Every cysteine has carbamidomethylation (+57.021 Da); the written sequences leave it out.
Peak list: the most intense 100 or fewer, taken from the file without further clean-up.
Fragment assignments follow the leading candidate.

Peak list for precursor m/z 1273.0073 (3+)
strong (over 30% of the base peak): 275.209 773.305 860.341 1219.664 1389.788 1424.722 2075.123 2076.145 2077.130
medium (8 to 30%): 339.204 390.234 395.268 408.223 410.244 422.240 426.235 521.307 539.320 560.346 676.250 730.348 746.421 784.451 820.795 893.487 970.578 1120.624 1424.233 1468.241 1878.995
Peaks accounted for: 275.209 (y2), 390.234 (y3), 560.346 (y5), 746.421 (y6), 893.487 (y7), 1120.624 (y9), 1219.664 (y10), 1389.788 (y12), 1878.995 (y17), 2075.123 (y19), 1424.233 (y27 2+), 784.451 (b9), 339.204 (b4-H2O), 426.235 (b5-H2O), 539.320 (b6-H2O)
Candidate: LGSVSIVGAVSPPGGDFSDPVTSSTLGIVQVFWGLDKK, fairly high
Mods: none | Error: +0.4 ppm | Intensity explained: 46% | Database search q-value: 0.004 | Neutral mass: 3816.000 Da | Residues the ladder does not order: L1-A9, V10-S11, P12-D19, P20-V21, T22-L26, G27-I28, Q30-V31, G34-L35

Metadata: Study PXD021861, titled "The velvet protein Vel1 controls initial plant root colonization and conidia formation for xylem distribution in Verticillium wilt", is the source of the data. Origin (species): Verticillium dahliae JR2. The study characterises the four velvet proteins of the plant-pathogenic fungus Verticillium dahliae (Vel1, Vel2, Vel3, Vos1) in development, secondary metabolism and tomato infection. For the proteomics part, GFP-tagged velvet proteins were affinity-purified from vegetative mycelium with GFP-Trap beads and compared with free GFP and wild-type controls to find interaction partners. Sample conditions: strain: JR2; material: mycelium; medium: potato dextrose medium; time: 72 h growth; extract: GFP-Trap affinity pull-down. The protease here was trypsin. Run on Q Exactive HF. Note that fragments of known charge are reported as if singly charged.